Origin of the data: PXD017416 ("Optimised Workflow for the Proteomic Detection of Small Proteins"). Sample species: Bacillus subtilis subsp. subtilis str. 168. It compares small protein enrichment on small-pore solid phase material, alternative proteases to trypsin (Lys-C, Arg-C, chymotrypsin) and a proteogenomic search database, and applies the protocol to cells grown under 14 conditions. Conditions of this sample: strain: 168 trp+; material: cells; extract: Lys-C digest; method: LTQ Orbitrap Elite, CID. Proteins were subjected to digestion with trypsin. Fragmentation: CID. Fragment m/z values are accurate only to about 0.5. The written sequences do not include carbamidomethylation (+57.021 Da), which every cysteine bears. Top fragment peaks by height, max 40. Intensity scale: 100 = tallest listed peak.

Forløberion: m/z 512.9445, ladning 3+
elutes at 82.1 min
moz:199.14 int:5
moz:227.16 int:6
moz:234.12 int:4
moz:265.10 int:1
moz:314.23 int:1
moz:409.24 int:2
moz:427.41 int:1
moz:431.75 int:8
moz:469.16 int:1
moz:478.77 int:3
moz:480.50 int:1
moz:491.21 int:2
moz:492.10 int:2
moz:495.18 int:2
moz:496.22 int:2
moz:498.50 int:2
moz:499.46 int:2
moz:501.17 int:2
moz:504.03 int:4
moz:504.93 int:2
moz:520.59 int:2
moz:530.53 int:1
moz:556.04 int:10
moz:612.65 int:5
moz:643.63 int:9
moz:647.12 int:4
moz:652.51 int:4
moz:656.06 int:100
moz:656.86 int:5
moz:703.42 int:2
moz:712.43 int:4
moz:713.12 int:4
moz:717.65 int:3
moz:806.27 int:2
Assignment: LLSLAGAYWRGDSK
Confidence: 99%
Not ruled out: none
Molecular formula: C70H109N19O20
Calculated monoisotopic mass: 1535.8096 Da
Error: +1.3 ppm
Share of listed intensity explained: 77%
Cleavages seen: 7 of 13
Protein: Threonine--tRNA ligase 1 (thrS, P18255)
Annotated peaks: a2 at 199.14; b2 at 227.16; y2 at 234.12; y12-H2O³⁺ at 431.75; y8²⁺ at 492.10; b5 at 498.50; y10²⁺ at 556.04; y11²⁺ at 612.65; b12-H2O²⁺ at 643.63; b12²⁺ at 652.51; y12²⁺ at 656.06; y13²⁺ at 712.43